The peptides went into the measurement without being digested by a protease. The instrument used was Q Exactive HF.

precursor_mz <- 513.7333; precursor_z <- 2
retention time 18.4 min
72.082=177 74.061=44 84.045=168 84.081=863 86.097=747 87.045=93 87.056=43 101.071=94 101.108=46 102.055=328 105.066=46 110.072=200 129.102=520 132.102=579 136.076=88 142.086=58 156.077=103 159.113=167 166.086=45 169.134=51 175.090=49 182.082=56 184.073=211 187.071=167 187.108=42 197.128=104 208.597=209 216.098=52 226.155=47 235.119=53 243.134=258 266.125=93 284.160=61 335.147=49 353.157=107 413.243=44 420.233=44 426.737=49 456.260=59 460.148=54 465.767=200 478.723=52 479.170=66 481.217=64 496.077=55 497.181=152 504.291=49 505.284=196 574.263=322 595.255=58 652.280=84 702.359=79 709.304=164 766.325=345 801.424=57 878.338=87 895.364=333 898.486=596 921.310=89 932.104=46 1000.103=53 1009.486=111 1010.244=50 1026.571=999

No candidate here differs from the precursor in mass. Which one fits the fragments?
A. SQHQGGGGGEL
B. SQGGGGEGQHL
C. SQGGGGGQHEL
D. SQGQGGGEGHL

Which one? A, SQHQGGGGGEL. Match counts for b and y ions: 9 for A, 3 for B, 4 for C and 3 for D.

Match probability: 99%
Fragment assignments:
| m/z | ion |
|---|---|
| 84.05 | E-H2O immonium |
| 86.10 | L/I immonium |
| 101.07 | Q immonium |
| 102.06 | E immonium |
| 110.07 | H immonium |
| 132.10 | y1 |
| 216.10 | b2 |
| 243.13 | y2-H2O |
| 335.15 | b3-H2O |
| 353.16 | b3 |
| 481.22 | b4 |
| 595.26 | b6 |
| 652.28 | b7 |
| 709.30 | b8 |
| 766.33 | b9 |
| 878.34 | b10-NH3 |
| 895.36 | b10 |